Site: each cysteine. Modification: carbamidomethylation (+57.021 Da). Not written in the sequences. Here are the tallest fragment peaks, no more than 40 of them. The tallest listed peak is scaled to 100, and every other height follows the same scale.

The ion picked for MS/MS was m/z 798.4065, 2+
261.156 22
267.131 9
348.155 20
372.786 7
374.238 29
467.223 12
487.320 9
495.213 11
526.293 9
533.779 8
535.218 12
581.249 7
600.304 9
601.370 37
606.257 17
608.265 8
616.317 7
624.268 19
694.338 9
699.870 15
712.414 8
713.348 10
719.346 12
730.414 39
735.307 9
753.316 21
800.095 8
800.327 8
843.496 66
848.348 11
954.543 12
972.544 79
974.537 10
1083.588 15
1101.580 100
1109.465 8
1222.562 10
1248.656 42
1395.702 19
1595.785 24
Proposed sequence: EAFFEELENILNK, 99%
Molecular formula: C73H110N16O24
Theoretical neutral mass: 1594.7879 Da
Matched intensity: 74%
Cleavages seen: 10 of 12
Order not shown by the fragments: E1-A2, N12-K13
Assigned peaks:
mz,ion
1101.58,y9
972.54,y8
843.50,y7
1248.66,y10
730.41,y6
601.37,y5
374.24,y3
261.16,y2
753.32,b6
348.16,b3
624.27,b5
1395.70,y11
606.26,b5-18
1083.59,y9-18
954.54,y8-18
1222.56,b10
735.31,b6-18
487.32,y4
1109.47,b9
616.32,y10-17^2

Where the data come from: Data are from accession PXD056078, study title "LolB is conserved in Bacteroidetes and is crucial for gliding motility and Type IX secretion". In terms of species, the sample is from Flavobacterium johnsoniae. The proteins had been digested by trypsin. The data come from timsTOF Pro.